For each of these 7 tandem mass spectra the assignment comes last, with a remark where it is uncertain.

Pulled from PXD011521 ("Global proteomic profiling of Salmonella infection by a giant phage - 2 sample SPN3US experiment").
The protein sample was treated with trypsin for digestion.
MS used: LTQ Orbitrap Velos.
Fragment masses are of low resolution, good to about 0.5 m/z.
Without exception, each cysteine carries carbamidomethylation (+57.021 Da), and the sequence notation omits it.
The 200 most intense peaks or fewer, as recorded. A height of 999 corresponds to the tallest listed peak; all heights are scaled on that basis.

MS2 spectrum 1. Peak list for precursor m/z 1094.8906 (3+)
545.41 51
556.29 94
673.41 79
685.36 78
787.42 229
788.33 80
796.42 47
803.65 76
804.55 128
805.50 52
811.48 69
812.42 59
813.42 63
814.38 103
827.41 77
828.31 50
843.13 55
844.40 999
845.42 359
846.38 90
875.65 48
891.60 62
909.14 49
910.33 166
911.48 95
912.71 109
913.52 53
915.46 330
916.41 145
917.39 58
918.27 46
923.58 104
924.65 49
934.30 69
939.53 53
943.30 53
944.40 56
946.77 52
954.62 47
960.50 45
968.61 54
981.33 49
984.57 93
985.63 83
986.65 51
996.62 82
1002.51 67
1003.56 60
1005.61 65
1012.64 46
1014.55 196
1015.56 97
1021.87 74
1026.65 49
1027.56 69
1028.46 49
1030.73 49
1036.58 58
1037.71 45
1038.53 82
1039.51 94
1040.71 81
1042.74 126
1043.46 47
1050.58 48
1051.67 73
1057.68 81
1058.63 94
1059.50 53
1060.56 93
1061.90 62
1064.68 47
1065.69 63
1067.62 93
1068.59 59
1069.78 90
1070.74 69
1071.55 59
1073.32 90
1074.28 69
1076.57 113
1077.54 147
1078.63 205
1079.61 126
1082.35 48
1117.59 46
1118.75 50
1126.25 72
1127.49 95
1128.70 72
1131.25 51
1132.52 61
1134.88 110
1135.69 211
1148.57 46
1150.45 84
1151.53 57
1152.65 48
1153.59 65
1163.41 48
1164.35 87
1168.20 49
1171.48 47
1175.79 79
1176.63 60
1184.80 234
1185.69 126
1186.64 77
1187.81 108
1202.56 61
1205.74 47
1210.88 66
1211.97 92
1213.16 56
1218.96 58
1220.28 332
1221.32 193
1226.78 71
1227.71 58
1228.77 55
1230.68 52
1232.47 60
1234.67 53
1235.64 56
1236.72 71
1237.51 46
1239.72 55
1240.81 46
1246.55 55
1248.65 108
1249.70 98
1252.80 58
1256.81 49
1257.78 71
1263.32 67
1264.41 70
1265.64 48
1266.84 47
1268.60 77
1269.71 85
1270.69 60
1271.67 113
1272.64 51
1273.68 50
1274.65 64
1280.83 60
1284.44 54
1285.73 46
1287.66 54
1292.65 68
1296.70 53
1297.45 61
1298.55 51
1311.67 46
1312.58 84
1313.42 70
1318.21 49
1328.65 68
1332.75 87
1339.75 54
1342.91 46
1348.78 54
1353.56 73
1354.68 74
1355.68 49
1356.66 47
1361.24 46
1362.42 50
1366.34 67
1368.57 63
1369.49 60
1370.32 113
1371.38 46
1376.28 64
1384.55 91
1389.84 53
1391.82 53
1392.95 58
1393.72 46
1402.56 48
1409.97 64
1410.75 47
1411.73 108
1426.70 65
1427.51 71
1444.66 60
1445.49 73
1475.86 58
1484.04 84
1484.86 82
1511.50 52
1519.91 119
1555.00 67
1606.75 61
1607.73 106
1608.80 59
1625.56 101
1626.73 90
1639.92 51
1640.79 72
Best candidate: LLDIVQEVQN[Deamidated]GSESISTAAAQIVAGNQDLAAR
How sure: 0.75
Close rivals: LLDIVQEVQ[Deamidated]NGSESISTAAAQIVAGNQDLAAR (confidence 0.10)
Localization is not certain.
Observed mass: 3281.650 Da
Peak identities (top candidate): 673.41: y(6), 787.42: y(7), 788.33: y(7) isotope, 811.48: b(7), 844.40: y(8), 845.42: y(8) isotope, 915.46: y(9), 916.41: y(9) isotope, 1014.55: y(10), 1015.56: y(10) isotope, 1038.53: b(9), 1069.78: b(21)-H2O^2+, 1078.63: b(21)^2+, 1127.49: y(11), 1153.59: b(10), 1184.80: b(23)^2+, 1220.28: b(24)^2+, 1248.65: b(25)^2+, 1269.71: a(12), 1426.70: b(13), 1484.04: b(29)^2+

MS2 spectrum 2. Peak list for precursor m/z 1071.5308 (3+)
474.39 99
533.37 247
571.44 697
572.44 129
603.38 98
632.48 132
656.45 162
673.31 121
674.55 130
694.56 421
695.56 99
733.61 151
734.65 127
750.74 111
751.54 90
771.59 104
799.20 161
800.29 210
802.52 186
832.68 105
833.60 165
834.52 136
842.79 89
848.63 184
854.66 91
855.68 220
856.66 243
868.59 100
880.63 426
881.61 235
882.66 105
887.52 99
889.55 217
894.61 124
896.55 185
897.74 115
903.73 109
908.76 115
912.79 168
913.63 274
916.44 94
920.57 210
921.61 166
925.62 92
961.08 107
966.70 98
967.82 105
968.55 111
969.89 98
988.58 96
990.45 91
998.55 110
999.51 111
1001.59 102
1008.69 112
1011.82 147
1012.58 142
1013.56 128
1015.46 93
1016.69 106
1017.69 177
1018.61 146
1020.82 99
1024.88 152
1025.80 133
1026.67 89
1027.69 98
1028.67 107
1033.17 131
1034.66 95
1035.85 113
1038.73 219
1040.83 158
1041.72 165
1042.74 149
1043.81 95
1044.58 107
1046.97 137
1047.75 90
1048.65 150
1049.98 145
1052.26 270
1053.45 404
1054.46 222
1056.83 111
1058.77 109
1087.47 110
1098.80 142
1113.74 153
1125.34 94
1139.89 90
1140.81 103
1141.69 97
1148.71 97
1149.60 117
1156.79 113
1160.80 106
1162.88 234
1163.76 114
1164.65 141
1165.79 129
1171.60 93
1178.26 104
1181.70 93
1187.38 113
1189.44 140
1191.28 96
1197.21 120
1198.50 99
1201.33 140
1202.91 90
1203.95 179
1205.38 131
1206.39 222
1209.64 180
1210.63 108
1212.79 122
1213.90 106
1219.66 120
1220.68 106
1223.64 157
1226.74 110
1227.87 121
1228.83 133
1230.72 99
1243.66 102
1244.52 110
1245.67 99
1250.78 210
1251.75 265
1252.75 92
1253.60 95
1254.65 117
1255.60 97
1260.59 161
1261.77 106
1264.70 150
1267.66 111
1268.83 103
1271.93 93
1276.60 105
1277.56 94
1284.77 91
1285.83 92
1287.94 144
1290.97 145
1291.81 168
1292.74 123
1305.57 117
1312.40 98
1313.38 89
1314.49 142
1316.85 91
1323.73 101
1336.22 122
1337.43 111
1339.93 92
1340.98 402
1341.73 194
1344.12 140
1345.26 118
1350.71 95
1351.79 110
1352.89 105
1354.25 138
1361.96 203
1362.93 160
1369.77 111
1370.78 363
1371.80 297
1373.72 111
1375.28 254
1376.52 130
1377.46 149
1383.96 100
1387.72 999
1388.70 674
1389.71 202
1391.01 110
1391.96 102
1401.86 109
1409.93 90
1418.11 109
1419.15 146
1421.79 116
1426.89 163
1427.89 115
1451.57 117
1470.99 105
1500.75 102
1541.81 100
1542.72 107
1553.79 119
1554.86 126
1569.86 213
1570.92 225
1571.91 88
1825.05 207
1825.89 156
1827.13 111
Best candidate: KHEIISEAEAEVAE[Methyl]IQEQFQSGLVTAGER
How sure: 0.15
Close rivals: KHE[Methyl]IISEAEAEVAEIQEQFQSGLVTAGER (confidence 0.05); KHEIISE[Methyl]AEAEVAEIQEQFQSGLVTAGER (confidence 0.05); KHEIISEAEAE[Methyl]VAEIQEQFQSGLVTAGER (confidence 0.05)
Localization is not certain.
Observed mass: 3211.571 Da
Peak identities (top candidate): 533.37: y(5), 632.48: y(6), 802.52: y(8), 889.55: y(9), 896.55: b(16)^2+, 903.73: y(16)^2+, 961.08: b(17)^2+, 988.58: y(18)^2+, 1053.45: y(19)^2+, 1098.80: b(19)^2+, 1164.65: y(11), 1165.79: y(11) isotope, 1206.39: b(21)^2+, 1340.98: b(24)^2+, 1409.93: y(26)^2+, 1421.79: y(13), 1426.89: b(26)^2+, 1542.72: y(28)^2+

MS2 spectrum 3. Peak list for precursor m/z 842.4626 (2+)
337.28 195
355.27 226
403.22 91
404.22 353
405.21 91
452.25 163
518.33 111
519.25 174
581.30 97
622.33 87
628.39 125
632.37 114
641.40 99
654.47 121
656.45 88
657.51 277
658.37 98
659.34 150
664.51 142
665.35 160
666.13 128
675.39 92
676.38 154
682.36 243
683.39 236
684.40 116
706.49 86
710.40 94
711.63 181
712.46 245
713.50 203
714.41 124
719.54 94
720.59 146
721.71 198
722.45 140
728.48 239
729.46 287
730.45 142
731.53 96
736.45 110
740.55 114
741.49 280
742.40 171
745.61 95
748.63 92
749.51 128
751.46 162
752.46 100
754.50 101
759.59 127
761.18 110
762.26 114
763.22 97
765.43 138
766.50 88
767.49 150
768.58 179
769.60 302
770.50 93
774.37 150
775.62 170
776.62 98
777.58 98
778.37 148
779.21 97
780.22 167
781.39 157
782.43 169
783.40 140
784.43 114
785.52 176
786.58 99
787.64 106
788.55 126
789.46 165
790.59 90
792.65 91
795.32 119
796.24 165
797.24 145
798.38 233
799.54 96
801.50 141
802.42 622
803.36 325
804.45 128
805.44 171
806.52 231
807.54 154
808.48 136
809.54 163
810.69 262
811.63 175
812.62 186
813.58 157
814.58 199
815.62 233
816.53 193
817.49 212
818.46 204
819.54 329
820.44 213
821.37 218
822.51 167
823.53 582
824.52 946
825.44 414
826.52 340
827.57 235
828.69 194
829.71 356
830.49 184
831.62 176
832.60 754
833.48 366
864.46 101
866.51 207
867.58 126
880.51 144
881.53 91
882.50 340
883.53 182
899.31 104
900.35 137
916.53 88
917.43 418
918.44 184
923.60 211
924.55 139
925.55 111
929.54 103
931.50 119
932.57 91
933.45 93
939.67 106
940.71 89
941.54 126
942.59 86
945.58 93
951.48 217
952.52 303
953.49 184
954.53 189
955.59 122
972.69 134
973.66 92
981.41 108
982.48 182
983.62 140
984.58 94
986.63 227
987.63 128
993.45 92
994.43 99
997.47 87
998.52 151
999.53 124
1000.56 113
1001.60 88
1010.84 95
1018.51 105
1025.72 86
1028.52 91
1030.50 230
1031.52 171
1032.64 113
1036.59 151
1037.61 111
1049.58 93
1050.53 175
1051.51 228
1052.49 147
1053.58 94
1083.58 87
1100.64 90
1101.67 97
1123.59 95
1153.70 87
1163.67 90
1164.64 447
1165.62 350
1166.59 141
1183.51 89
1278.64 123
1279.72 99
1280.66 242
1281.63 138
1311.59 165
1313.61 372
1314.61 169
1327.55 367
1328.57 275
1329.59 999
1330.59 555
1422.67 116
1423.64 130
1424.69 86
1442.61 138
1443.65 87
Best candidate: KLLPW[Oxidation]IDGLLDAGEK
How sure: 0.65
Close rivals: KLLP[Oxidation]WIDGLLDAGEK (confidence 0.25)
Localization is not certain.
Observed mass: 1682.911 Da
Peak identities (top candidate): 337.28: b(3)-H2O, 355.27: b(3), 404.22: y(4), 405.21: y(4) isotope, 452.25: b(4), 519.25: y(5), 632.37: y(6), 654.47: b(5), 767.49: b(6), 769.60: b(14)^2+ or y(14)-H2O^2+, 802.42: y(8), 803.36: y(8) isotope, 864.46: b(7)-H2O, 882.50: b(7), 883.53: b(7) isotope, 917.43: y(9), 918.44: y(9) isotope, 1030.50: y(10), 1031.52: y(10) isotope, 1280.66: b(11), 1281.63: b(11) isotope, 1329.59: y(12), 1330.59: y(12) isotope

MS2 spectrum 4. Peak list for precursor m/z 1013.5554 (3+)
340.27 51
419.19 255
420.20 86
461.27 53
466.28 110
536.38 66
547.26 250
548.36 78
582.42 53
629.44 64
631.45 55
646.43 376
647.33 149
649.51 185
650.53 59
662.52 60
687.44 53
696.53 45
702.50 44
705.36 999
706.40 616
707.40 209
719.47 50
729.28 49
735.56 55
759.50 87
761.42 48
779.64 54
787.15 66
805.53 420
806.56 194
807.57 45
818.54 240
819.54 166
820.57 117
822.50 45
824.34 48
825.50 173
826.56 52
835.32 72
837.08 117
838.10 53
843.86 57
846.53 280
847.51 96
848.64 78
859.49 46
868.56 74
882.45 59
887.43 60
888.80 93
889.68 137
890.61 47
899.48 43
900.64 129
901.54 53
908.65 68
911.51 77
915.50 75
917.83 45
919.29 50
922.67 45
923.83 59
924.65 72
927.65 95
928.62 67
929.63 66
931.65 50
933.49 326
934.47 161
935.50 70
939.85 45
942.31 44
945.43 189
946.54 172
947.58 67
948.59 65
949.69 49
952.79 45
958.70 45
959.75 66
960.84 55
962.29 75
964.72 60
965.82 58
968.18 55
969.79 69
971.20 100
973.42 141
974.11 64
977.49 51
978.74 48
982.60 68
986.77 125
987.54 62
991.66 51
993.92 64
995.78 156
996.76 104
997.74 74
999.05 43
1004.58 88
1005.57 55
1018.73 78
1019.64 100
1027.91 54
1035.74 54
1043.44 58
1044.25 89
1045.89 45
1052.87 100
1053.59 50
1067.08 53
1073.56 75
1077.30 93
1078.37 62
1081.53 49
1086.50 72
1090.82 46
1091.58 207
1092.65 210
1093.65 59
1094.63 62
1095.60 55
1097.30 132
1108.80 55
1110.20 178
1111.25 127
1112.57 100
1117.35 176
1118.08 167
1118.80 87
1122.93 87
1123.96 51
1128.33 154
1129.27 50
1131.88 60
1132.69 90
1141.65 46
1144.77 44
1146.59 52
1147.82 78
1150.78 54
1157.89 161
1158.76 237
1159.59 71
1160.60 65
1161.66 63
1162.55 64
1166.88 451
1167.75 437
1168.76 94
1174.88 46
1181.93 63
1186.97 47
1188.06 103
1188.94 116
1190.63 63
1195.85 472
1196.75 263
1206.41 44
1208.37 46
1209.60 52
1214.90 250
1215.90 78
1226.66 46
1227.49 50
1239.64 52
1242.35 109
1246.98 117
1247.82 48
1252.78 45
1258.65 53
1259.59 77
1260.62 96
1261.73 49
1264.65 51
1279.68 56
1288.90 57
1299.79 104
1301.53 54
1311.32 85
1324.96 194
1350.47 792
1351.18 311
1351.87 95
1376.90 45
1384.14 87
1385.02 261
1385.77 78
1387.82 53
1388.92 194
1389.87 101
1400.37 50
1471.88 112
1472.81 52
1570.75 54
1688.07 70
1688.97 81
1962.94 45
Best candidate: [Delta:H(2)C(2)]-TLVPVLGVPVQSAALSGVDSLYSIVQM[Oxidation]PR
How sure: 0.80
Close rivals: [Delta:H(2)C(2)]-TLVPVLGVPVQSAALSGVDSLYSIVQMP[Oxidation]R (confidence 0.05)
Localization is not certain.
Observed mass: 3037.644 Da
Peak identities (top candidate): 340.27: b(3), 419.19: y(3), 420.20: y(3) isotope, 536.38: b(5), 547.26: y(4), 548.36: y(4) isotope, 646.43: y(5), 647.33: y(5) isotope, 649.51: b(6), 650.53: b(6) isotope, 759.50: y(6), 805.53: b(8), 806.56: b(8) isotope, 846.53: y(7), 847.51: y(7) isotope, 1019.64: y(19)^2+, 1097.30: b(22)^2+, 1118.08: y(21)^2+, 1166.88: y(22)^2+, 1195.85: y(23)^2+, 1209.60: y(10), 1246.98: b(25)^2+, 1350.47: y(26)^2+, 1384.14: b(27)^2+, 1471.88: b(15), 1472.81: b(15) isotope

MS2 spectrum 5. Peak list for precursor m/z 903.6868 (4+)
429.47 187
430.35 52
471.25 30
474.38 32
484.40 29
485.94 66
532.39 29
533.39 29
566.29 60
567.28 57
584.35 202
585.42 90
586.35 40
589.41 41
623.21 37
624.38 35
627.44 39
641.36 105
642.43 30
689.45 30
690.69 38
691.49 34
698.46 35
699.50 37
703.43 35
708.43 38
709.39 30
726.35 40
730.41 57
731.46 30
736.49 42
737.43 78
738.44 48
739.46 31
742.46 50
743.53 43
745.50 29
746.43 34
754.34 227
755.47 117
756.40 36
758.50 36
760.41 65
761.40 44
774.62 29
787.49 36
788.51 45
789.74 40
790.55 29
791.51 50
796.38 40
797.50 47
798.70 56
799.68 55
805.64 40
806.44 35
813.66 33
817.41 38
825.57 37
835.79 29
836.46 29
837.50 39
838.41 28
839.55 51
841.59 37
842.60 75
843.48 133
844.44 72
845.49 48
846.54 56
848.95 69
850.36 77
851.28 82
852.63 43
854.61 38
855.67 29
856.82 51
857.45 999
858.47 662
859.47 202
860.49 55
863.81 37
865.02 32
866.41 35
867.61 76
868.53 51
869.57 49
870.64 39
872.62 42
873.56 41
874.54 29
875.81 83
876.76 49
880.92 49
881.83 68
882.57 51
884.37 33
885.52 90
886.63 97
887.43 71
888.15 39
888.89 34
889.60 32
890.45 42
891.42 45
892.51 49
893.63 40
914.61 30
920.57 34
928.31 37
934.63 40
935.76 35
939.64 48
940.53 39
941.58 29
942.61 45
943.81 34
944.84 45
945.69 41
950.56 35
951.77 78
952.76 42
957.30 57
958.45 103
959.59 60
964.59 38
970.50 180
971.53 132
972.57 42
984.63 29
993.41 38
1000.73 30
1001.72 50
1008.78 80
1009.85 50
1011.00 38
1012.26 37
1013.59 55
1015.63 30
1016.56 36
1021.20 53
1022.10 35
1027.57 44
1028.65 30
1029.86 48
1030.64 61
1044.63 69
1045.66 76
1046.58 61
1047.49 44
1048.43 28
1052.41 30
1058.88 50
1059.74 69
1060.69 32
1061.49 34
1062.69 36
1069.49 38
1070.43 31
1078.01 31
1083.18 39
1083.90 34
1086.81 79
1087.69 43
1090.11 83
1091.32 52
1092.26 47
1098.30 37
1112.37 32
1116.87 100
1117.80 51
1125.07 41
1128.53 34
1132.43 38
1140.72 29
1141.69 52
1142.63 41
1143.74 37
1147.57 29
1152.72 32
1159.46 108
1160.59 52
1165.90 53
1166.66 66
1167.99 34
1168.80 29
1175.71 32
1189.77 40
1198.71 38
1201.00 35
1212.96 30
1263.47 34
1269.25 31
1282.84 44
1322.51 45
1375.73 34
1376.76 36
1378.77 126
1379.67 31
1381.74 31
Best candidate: [Acetyl]-EANNLGIPVFAIVDTNSDPDGVDFVIPGNDDAIR
How sure: 0.40
Observed mass: 3610.718 Da
Peak identities: 429.47: y(8)^2+, 584.35: b(5), 585.42: b(5) isotope, 641.36: b(6), 642.43: b(6) isotope, 754.34: b(7), 755.47: b(7) isotope, 760.41: y(7), 851.28: b(8), 857.45: y(8), 858.47: y(8) isotope, 950.56: b(9), 970.50: y(9), 971.53: y(9) isotope, 1116.87: y(21)^2+

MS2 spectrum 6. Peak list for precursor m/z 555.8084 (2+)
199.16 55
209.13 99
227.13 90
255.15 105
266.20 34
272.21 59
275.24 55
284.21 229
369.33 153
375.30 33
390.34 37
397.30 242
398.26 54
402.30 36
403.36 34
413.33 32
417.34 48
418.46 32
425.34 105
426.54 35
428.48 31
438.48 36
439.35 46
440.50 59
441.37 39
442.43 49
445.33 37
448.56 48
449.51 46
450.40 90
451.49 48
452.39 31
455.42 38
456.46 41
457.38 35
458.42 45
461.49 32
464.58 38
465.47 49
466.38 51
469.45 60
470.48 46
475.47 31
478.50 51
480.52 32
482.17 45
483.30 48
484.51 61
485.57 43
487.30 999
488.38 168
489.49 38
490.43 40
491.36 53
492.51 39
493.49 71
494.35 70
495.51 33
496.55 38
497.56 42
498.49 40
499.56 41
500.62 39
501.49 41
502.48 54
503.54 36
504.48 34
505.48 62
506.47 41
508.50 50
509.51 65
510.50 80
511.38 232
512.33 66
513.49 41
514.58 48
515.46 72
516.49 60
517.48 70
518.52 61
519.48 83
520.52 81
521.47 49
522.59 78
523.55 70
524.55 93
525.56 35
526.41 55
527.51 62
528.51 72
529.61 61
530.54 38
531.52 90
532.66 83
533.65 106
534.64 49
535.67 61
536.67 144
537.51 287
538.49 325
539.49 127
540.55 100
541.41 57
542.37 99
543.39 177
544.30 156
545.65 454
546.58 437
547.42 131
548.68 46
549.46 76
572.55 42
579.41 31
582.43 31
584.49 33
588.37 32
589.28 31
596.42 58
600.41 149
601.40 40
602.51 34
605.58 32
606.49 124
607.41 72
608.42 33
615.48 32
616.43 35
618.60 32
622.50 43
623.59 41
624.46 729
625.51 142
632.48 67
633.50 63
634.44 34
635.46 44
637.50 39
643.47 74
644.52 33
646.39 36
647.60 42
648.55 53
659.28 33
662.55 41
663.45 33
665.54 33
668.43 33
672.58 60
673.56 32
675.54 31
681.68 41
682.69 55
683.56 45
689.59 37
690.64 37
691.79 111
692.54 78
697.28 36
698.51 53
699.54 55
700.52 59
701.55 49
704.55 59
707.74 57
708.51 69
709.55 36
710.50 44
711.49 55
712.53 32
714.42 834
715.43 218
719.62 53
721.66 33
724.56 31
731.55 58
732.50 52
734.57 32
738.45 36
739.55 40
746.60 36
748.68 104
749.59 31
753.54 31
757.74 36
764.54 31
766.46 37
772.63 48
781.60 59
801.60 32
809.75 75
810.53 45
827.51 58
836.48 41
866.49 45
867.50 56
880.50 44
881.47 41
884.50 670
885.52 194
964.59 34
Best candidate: [Acetyl]-IAGINIPDQK
How sure: 0.80
Observed mass: 1109.602 Da
Peak identities: 199.16: a(2), 209.13: b(2)-H2O, 227.13: b(2), 266.20: b(3)-H2O, 275.24: y(2), 284.21: b(3), 369.33: a(4), 390.34: y(3), 397.30: b(4), 398.26: b(4) isotope, 487.30: y(4), 488.38: y(4) isotope, 511.38: b(5), 512.33: b(5) isotope, 600.41: y(5), 601.40: y(5) isotope, 606.49: b(6)-H2O, 624.46: b(6), 625.51: b(6) isotope, 714.42: y(6), 715.43: y(6) isotope, 827.51: y(7), 836.48: b(8), 884.50: y(8), 885.52: y(8) isotope, 964.59: b(9)

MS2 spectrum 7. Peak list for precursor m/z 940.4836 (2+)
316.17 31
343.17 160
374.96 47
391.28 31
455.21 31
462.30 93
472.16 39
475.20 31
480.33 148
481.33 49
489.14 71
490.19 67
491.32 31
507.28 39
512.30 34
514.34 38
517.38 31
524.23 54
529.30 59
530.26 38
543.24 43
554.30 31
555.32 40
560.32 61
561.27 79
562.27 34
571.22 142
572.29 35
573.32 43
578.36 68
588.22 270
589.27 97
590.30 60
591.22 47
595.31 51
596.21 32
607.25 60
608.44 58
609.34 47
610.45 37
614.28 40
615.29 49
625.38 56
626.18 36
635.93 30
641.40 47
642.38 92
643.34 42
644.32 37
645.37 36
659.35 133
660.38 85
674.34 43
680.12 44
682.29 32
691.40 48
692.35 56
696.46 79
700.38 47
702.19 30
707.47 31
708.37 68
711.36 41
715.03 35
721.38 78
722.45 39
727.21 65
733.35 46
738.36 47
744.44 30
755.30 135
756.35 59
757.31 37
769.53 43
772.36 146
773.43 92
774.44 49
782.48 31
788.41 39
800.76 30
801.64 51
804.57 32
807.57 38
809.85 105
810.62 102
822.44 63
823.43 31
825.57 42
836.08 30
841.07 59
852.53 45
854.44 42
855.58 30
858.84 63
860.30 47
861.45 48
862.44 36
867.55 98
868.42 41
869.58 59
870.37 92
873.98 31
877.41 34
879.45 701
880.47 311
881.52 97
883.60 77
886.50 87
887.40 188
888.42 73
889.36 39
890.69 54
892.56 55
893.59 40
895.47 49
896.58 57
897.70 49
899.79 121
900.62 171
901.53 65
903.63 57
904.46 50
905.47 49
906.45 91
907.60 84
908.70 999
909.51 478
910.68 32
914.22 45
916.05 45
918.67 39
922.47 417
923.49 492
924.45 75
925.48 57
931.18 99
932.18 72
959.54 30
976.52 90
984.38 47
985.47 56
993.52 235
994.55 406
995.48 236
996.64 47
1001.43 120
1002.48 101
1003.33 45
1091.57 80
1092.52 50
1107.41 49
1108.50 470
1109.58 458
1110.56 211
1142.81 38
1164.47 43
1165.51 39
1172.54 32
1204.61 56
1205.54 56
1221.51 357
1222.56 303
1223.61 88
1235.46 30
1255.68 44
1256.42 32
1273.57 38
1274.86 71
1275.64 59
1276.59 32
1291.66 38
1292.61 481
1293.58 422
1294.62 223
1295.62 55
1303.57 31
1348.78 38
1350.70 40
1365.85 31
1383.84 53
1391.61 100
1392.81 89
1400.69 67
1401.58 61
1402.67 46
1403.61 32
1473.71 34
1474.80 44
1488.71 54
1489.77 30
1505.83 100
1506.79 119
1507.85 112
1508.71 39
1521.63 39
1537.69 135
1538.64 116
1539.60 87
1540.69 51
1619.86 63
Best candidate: NM[Oxidation]INVALN[Deamidated]NGTLQHPVK
How sure: 0.60
Close rivals: NM[Oxidation]INVALNN[Deamidated]GTLQHPVK (confidence 0.40)
Localization is not certain.
Observed mass: 1878.953 Da
Peak identities (top candidate): 343.17: y(3), 462.30: y(4)-H2O, 472.16: b(4)-NH3, 480.33: y(4), 481.33: y(4) isotope, 489.14: b(4), 571.22: b(5)-NH3, 572.29: b(5)-NH3 isotope, 588.22: b(5), 589.27: b(5) isotope, 642.38: b(6)-NH3, 643.34: b(6)-NH3 isotope, 659.35: b(6), 721.38: y(6), 722.45: y(6) isotope, 755.30: b(7)-NH3, 756.35: b(7)-NH3 isotope, 772.36: b(7), 773.43: b(7) isotope, 809.85: y(15)^2+, 822.44: y(7), 823.43: y(7) isotope, 861.45: y(8)-H2O, 867.55: b(16)^2+, 870.37: b(8)-NH3, 879.45: y(8), 880.47: y(8) isotope, 887.40: b(8), 888.42: b(8) isotope, 976.52: y(9)-NH3, 984.38: b(9)-NH3, 993.52: y(9), 1001.43: b(9), 1108.50: y(10), 1204.61: y(11)-NH3, 1221.51: y(11), 1222.56: y(11) isotope, 1292.61: y(12), 1293.58: y(12) isotope, 1391.61: y(13), 1400.69: b(13), 1401.58: b(13) isotope, 1488.71: y(14)-NH3, 1489.77: y(14)-NH3 isotope, 1505.83: y(14), 1537.69: b(14), 1538.64: b(14) isotope